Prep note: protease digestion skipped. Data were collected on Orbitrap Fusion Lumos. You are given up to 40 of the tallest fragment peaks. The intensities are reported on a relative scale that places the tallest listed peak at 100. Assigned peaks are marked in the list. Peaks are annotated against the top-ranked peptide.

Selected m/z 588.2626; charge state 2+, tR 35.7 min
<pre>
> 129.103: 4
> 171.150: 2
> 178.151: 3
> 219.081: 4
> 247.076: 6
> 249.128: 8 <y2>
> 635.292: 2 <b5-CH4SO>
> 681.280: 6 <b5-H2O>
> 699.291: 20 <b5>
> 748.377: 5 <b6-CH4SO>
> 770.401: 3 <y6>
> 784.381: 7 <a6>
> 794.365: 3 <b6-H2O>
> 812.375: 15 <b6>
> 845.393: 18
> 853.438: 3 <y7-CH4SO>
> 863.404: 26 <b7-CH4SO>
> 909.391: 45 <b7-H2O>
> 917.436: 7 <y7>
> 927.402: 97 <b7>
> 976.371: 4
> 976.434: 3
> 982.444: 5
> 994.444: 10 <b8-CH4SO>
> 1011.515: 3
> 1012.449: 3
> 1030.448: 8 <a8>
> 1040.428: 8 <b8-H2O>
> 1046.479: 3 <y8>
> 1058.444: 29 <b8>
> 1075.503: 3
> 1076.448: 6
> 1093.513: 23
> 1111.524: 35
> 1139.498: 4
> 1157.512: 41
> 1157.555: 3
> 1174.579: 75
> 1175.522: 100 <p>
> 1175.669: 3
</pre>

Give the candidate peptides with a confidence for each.
- EEM[Oxidation]RHIDMV 0.99

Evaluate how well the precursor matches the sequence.
The calculated m/z equals 588.2628; accordingly, the error equals -0.4 ppm.

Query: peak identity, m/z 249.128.
It is y2 at m/z 249.128: the last 2 residues (MV), charge 1+.

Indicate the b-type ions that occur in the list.
b5, b6, b7 and b8.

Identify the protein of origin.
Hexokinase-2 (HK2, P52789), residues 240 to 248.